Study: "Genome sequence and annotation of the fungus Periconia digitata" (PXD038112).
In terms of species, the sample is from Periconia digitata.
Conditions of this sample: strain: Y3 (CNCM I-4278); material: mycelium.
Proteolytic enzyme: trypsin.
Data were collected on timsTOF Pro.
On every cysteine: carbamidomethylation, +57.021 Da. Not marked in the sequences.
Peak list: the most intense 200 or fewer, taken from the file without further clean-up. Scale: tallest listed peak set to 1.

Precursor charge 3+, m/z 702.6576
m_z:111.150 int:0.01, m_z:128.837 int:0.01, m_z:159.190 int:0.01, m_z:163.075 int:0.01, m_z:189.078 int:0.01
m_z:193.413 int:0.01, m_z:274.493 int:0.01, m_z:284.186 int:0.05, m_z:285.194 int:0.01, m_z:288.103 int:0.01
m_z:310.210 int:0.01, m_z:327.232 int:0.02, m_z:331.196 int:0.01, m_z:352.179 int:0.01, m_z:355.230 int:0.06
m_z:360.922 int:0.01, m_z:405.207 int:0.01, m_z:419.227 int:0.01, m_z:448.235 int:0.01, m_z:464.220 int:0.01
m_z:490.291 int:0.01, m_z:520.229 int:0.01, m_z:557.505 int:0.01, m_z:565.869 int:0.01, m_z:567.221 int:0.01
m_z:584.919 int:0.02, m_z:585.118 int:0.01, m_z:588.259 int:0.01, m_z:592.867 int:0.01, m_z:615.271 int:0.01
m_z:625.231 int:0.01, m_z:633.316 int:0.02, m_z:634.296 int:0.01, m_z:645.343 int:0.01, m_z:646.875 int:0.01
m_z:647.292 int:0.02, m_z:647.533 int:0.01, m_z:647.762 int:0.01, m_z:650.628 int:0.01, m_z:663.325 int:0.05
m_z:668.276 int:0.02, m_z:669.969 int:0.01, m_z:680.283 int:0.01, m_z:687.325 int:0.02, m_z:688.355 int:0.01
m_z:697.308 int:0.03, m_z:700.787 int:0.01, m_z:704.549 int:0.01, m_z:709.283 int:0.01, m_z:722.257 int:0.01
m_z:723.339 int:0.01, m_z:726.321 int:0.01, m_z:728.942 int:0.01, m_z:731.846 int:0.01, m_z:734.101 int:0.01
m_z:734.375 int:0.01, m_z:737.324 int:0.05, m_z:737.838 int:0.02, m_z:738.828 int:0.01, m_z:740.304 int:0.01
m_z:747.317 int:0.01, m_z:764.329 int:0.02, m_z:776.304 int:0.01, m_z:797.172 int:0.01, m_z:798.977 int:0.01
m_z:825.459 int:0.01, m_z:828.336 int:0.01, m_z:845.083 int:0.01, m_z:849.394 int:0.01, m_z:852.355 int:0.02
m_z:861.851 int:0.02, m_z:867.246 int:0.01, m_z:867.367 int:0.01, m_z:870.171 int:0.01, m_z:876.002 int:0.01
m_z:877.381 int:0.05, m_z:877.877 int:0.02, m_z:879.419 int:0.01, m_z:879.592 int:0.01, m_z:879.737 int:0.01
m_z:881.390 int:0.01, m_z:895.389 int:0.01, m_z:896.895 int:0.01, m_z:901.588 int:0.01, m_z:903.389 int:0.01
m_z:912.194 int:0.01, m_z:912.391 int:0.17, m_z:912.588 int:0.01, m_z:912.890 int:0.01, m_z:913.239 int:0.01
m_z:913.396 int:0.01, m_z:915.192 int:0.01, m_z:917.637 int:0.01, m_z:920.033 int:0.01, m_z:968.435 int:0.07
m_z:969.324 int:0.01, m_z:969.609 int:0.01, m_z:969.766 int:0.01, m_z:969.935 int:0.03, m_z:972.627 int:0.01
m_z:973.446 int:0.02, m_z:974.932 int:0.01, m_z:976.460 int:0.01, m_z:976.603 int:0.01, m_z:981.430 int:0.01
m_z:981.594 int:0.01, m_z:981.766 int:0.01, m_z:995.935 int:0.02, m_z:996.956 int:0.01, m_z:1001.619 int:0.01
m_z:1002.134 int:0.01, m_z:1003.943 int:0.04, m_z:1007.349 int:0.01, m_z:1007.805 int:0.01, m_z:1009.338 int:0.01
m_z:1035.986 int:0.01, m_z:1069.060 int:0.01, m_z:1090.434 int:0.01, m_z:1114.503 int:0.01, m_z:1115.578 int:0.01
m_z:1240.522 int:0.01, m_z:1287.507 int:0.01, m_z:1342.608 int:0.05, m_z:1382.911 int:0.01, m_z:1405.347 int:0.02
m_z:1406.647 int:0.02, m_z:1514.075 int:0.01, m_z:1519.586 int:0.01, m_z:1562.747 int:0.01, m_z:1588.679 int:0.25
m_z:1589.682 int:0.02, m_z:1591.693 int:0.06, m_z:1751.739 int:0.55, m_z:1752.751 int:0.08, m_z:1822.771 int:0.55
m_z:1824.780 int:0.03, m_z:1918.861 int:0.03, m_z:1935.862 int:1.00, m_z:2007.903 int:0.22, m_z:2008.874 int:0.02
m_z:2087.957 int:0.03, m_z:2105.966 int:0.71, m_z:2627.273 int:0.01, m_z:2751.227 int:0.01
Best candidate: VALAYDMIDHQDATNVDSK (99%)
Mods: none
Elemental formula: C89H140N24O33S
Calculated mass: 2104.9735 Da
Mass error: -10.7 ppm
Intensity explained: 72%
Cleavages seen: 13 of 18
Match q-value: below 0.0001
Source protein: Thioredoxin domain-containing protein (PDIGIT_LOCUS8999, A0A9W4UGS5)
Protein positions: 106-124
Precursor neutral mass: 2104.951 Da
Ion assignments: b(4)+ 355.230, int ALAY 419.227, y(4)+ 448.235, y(11)++ 615.271, b(6)+ 633.316, y(6)+ 663.325, y(13)++ 737.324, b(14)-NH3++ 764.329, y(8)+ 849.394, y(15)-H2O++ 867.367, b(16)++ 879.419, y(16)-NH3++ 903.389, y(17)++ 968.435, y(18)++ 1003.943, y(10)+ 1114.503, y(12)+ 1342.608, y(14)+ 1588.679, y(14)+ iso1 1589.682, y(15)+ 1751.739, y(15)+ iso1 1752.751, y(16)+ 1822.771, y(17)-NH3+ 1918.861, y(17)+ 1935.862, prec+ 2105.966